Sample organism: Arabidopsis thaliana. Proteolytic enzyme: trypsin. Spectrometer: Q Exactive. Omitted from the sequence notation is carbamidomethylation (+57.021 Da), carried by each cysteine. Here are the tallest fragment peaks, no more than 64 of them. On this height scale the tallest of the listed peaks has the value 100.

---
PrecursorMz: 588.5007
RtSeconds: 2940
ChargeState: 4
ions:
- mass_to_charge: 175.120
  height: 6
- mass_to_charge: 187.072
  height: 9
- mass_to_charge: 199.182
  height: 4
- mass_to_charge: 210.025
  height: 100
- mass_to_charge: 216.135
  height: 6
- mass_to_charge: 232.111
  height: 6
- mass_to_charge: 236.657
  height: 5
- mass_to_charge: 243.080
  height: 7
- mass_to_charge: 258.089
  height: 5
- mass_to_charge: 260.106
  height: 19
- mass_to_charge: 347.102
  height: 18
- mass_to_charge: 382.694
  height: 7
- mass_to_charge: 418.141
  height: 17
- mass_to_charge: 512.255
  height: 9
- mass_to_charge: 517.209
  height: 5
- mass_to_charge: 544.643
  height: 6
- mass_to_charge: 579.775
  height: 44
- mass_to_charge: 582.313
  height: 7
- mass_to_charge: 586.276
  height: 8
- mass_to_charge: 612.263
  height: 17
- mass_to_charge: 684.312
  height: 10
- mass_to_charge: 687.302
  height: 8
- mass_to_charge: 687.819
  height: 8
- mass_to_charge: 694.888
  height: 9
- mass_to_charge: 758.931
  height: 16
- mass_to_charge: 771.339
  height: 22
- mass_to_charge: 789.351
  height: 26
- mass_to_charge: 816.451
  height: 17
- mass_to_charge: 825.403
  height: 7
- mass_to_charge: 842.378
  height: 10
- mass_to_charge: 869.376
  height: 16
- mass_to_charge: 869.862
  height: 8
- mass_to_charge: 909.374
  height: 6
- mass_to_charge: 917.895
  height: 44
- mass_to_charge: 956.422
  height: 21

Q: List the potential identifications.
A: VCGEAPCGFSDSKNASGDAHER, 0.99

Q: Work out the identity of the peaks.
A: 175.120 is y1, 512.255 is y4, 684.312 is y6, 771.339 is y7, 842.378 is y8, 956.422 is y9, 586.276 is y11^2+, 687.302 is y13^2+, 789.351 is y15^2+, 869.376 is y16^2+, 917.895 is y17^2+, 612.263 is y17^3+, 260.106 is b2, 517.209 is b5, 909.374 is y17-17^2+, 232.111 is a2, 187.072 is GE internal, 216.135 is SK internal, 258.089 is PC internal, 347.102 is CGE internal, 418.141 is CGEA internal

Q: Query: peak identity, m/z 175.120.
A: Identity of m/z 175.120: y1 - the last residue (R), charge 1+.

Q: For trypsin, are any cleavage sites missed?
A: Yes; the enzyme missed 1, after K13.